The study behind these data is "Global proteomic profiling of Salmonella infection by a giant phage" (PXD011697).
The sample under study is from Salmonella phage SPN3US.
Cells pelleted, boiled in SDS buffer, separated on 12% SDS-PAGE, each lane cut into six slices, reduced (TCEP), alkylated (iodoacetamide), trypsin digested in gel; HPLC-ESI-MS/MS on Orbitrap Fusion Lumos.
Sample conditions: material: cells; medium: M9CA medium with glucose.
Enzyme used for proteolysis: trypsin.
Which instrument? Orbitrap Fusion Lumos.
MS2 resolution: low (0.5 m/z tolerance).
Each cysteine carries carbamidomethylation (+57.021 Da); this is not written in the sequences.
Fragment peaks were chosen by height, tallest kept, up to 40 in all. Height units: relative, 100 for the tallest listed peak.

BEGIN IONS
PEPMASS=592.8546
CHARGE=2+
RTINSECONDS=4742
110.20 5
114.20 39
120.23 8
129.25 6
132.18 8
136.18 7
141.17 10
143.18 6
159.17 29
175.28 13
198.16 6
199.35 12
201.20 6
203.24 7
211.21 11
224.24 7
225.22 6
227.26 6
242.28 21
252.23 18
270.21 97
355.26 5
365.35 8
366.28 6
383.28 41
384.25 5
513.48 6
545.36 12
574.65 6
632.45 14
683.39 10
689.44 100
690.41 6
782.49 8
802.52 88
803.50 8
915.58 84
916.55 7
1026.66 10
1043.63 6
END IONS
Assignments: 114.20 [a1+]; 175.28 [y1+]; 242.28 [a2+]; 252.23 [b2-H2O+]; 270.21 [b2+]; 355.26 [a3+]; 365.35 [b3-H2O+]; 383.28 [b3+]; 513.48 [y10-H2O++]; 545.36 [y5+]; 632.45 [y6+]; 689.44 [y7+]; 690.41 [y7+ M+1]; 802.52 [y8+]; 803.50 [y8+ M+1]; 915.58 [y9+]; 916.55 [y9+ M+1]; 1026.66 [y10-NH3+]; 1043.63 [y10+]
Candidates:
- (ac)-VQLLGSGSILR (85%)
Molecular formula: C52H93N15O16
Calculated mass: 1183.6925 Da
Precursor mass error: +1.8 ppm
Backbone bonds with an ion: 7 of 10
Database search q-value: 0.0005
Precursor neutral mass: 1183.695 Da